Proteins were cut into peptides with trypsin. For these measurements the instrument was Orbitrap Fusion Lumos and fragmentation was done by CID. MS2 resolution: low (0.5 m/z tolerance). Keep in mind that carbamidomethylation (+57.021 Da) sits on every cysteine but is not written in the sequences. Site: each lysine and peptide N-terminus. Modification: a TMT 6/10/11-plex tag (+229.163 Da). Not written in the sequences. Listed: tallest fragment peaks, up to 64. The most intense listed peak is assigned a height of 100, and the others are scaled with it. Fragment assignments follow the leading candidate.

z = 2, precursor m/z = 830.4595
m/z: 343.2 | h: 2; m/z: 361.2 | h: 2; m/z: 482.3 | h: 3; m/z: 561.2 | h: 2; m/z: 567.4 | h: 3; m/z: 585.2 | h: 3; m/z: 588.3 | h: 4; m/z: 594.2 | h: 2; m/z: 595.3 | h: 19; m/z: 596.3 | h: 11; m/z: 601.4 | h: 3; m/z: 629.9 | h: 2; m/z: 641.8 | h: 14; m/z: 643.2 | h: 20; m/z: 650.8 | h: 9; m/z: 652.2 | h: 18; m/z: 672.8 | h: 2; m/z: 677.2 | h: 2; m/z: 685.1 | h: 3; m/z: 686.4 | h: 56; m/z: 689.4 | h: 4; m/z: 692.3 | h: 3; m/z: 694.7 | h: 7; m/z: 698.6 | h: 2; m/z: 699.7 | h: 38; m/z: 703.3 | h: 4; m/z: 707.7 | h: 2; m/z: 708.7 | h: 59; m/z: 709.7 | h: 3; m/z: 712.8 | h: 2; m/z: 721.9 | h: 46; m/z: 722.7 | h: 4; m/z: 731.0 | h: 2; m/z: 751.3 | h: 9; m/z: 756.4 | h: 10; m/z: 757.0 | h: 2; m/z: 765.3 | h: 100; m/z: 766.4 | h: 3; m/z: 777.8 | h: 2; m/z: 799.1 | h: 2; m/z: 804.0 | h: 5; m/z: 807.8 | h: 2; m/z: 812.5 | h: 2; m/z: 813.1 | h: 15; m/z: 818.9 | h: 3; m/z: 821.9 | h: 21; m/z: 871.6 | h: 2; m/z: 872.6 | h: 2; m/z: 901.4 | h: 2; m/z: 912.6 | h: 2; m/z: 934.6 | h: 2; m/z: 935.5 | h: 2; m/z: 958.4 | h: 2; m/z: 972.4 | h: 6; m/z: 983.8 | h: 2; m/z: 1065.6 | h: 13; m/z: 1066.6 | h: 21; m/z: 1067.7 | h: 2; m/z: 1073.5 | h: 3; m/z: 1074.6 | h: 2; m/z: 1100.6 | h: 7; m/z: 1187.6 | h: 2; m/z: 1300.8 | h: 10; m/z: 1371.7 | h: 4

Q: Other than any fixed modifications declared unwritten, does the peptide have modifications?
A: None to report.

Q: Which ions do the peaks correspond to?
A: 588.3 (y5) | 871.6 (y8 +PGE) | 1065.6 (y10 +PP) | 482.3 (b2 +DH) | 595.3 (b3 +L) | 692.3 (b4 +P) | 652.2 (b10++) | 708.7 (b11++ +L) | 765.3 (b12++ +I) | 756.4 (y7-H2O) | 567.4 (a3)

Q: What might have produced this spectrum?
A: DHLPPPGEETLIL
Probability: 0.99
Not ruled out: n/a

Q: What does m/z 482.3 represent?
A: m/z 482.3 is labelled b2, which refers to the first 2 residues (DH), charge 1+.

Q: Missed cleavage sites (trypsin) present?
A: The peptide contains none.

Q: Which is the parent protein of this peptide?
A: NADH-cytochrome b5 reductase 3 (Cyb5r3, P20070), residues 260 to 272.